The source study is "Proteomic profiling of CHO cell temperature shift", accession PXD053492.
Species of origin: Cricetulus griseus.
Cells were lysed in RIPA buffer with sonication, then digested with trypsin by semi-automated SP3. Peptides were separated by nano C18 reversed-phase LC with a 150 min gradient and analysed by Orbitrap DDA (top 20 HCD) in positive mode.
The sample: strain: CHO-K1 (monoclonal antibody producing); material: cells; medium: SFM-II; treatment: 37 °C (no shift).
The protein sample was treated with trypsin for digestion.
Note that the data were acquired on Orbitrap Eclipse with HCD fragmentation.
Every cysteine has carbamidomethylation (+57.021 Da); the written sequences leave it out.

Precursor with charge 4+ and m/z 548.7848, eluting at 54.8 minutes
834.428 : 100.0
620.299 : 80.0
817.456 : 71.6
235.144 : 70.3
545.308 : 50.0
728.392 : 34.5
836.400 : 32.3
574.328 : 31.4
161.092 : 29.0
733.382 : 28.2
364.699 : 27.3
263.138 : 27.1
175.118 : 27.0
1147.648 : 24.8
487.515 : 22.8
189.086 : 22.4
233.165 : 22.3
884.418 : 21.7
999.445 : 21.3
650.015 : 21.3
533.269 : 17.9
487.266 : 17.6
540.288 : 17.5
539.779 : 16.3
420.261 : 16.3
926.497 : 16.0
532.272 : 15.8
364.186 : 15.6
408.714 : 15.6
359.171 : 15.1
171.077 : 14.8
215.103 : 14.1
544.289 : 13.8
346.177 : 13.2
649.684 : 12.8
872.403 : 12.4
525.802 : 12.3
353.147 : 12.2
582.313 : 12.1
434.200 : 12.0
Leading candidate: STGPSEPGGFKPPPKPVLEDR
Confidence: 0.90
Other contenders: none
Mods: none
Formula: C98H154N26O31
Calculated mass: 2191.1273 Da
Precursor mass error: -7.9 ppm
Cleavages seen: 9 of 20
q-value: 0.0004
Protein match: Large ribosomal subunit protein bL19m (Mrpl19, G3H0P3)
Protein positions: 45-65
Organism: Cricetulus griseus
Measured neutral mass: 2191.110 Da
Termini: one end was not made by the enzyme
Order not fixed by the main ion series: S1-T2, P4-E6, P7-K11, P14-K15, P16-V17, L18-D20
Peak assignments:
m/z 161.092: a2
m/z 171.077: b2-18
m/z 175.118: y1
m/z 189.086: b2
m/z 359.171: int(PGGF)
m/z 364.699: y6^2+
m/z 420.261: int(KPPP)
m/z 487.266: int(PGGFK)
m/z 487.515: y18^4+
m/z 525.802: y9^2+
m/z 532.272: y4
m/z 544.289: prec-18^4+
m/z 545.308: y15^3+
m/z 574.328: y10^2+
m/z 620.299: b13^2+
m/z 649.684: y18^3+
m/z 650.015: y18^3+ isotope
m/z 728.392: y6
m/z 817.456: y15^2+
m/z 1147.648: y10